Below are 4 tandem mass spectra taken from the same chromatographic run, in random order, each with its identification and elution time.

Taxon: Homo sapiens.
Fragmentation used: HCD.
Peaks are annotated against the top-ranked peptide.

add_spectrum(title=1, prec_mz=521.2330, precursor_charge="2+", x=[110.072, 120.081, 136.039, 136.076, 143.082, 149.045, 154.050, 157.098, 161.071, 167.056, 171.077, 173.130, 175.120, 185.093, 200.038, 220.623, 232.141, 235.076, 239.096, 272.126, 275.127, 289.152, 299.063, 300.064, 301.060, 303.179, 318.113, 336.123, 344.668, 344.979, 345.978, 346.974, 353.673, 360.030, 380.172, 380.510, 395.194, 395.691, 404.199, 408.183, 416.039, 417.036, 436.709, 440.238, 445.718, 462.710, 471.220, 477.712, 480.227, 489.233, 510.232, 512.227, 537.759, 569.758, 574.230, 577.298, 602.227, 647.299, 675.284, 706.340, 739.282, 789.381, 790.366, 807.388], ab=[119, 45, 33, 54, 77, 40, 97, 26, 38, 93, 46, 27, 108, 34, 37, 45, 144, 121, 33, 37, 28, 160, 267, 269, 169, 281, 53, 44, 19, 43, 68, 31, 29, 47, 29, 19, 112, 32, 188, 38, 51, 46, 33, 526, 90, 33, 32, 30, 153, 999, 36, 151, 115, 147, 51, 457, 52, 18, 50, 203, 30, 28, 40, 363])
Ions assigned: 175.120: y(1), 232.141: y(2), 303.179: y(3), 440.238: y(4), 220.623: y(4) 2+, 577.298: y(5), 289.152: y(5) 2+, 706.340: y(6), 353.673: y(6) 2+, 807.388: y(7), 404.199: y(7) 2+, 477.712: y(8) 2+, 235.076: b(2), 336.123: b(3), 602.227: b(5), 739.282: b(6), 344.668: y(6)-H2O 2+, 789.381: y(7)-H2O, 790.366: y(7)-NH3, 395.194: y(7)-H2O 2+, 445.718: y(8)-CH4SO 2+, 171.077: b(2)-CH4SO, 272.126: b(3)-CH4SO, 318.113: b(3)-H2O, 675.284: b(6)-CH4SO, 574.230: a(5), 489.233: precursor-CH4SO 2+, 512.227: precursor-H2O 2+, 275.127: int(HH), 110.072: immonium H
Candidate: SM[Oxidation]TEHHAGR (99%)
RT (min): 31.7

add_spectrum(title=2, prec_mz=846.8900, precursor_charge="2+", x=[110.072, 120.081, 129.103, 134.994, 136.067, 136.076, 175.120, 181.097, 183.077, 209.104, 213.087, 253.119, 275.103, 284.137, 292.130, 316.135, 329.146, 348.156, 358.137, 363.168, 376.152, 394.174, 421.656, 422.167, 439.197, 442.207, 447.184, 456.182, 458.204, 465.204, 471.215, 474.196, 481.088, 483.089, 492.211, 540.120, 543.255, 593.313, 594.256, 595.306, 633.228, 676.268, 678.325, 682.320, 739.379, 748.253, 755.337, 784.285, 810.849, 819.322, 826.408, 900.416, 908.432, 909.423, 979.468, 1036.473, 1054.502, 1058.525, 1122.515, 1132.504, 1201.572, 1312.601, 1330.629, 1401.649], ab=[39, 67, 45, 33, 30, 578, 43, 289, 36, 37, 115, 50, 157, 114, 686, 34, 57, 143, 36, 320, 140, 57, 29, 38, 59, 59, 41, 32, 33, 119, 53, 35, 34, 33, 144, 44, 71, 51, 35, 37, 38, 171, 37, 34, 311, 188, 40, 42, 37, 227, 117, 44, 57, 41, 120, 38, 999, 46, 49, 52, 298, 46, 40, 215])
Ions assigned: 284.137: y(3), 442.207: y(5), 543.255: y(6), 739.379: y(8), 826.408: y(9), 1054.502: y(11), 1201.572: y(12), 1401.649: y(14), 292.130: b(2), 363.168: b(3), 492.211: b(4), 1312.601: y(13)-H2O, 275.103: b(2)-NH3, 474.196: b(4)-H2O, 209.104: int(AH), 316.135: int(PMS), 329.146: int(QAE), 348.156: int(AEF), 110.072: immonium H, 120.081: immonium F, 136.076: immonium Y
Candidate: YQAEFPMSPVTSAHAG (99%)
RT (min): 46.7

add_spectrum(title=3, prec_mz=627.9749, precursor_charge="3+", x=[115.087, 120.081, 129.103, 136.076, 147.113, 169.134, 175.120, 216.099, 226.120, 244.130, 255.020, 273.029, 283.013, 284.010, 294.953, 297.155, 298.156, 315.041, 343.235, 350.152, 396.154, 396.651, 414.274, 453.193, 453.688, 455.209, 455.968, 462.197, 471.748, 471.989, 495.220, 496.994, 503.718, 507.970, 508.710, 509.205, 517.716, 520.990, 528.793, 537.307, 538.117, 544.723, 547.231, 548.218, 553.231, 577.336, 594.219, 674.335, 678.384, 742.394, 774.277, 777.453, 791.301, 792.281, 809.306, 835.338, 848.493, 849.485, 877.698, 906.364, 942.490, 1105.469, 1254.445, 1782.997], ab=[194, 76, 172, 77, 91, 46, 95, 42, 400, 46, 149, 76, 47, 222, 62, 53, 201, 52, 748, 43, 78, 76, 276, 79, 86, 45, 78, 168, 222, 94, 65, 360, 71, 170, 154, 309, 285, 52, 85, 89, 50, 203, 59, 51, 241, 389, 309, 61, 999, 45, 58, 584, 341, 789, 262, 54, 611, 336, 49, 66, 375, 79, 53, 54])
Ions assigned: 147.113: y(1), 343.235: y(3), 414.274: y(4), 577.336: y(5), 678.384: y(6), 777.453: y(7), 848.493: y(8), 537.307: y(10) 2+, 216.099: b(2), 809.306: b(7), 906.364: b(8), 453.688: b(8) 2+, 517.716: b(9) 2+, 1105.469: b(10), 553.231: b(10) 2+, 129.103: y(1)-H2O, 528.793: y(10)-NH3 2+, 547.231: b(5)-H2O, 548.218: b(5)-NH3, 791.301: b(7)-H2O, 792.281: b(7)-NH3, 396.154: b(7)-H2O 2+, 396.651: b(7)-NH3 2+, 508.710: b(9)-H2O 2+, 509.205: b(9)-NH3 2+, 544.723: b(10)-NH3 2+, 226.120: int(PQ), 297.155: int(PQA), 594.219: int(PHDED), 136.076: immonium Y
Candidate: QSPHDEDPQAVTYAPVK (99%)
RT (min): 33.5

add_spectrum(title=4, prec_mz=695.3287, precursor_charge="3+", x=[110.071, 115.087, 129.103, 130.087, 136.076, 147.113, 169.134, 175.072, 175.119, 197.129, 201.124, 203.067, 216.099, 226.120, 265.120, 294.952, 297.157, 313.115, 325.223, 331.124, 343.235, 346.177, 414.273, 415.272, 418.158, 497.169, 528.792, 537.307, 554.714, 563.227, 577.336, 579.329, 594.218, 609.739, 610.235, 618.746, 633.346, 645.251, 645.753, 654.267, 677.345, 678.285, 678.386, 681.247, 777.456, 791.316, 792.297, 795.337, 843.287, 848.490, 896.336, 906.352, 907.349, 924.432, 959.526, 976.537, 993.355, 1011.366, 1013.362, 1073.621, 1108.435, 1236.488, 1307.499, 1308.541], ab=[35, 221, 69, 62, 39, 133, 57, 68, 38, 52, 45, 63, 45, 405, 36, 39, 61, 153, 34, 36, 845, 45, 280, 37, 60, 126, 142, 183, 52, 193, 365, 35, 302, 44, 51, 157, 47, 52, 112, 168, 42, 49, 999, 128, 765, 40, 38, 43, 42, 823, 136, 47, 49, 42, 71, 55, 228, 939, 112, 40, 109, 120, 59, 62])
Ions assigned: 147.113: y(1), 343.235: y(3), 414.273: y(4), 577.336: y(5), 678.386: y(6), 777.456: y(7), 848.490: y(8), 976.537: y(9), 537.307: y(10) 2+, 203.067: b(2), 331.124: b(3), 418.158: b(4), 896.336: b(8), 1011.366: b(9), 1108.435: b(10), 554.714: b(10) 2+, 1236.488: b(11), 618.746: b(11) 2+, 1307.499: b(12), 654.267: b(12) 2+, 129.103: y(1)-H2O, 130.087: y(1)-NH3, 325.223: y(3)-H2O, 959.526: y(9)-NH3, 528.792: y(10)-NH3 2+, 313.115: b(3)-H2O, 993.355: b(9)-H2O, 609.739: b(11)-H2O 2+, 610.235: b(11)-NH3 2+, 645.251: b(12)-H2O 2+, 645.753: b(12)-NH3 2+, 175.072: a(2), 169.134: int(PV-CO), 197.129: int(PV), 201.124: int(VT), 216.099: int(SQ), 226.120: int(PQ), 265.120: int(TY), 297.157: int(PQA), 594.218: int(PHDED), 110.071: immonium H, 136.076: immonium Y
Candidate: DSQSPHDEDPQAVTYAPVK (99%)
RT (min): 34.2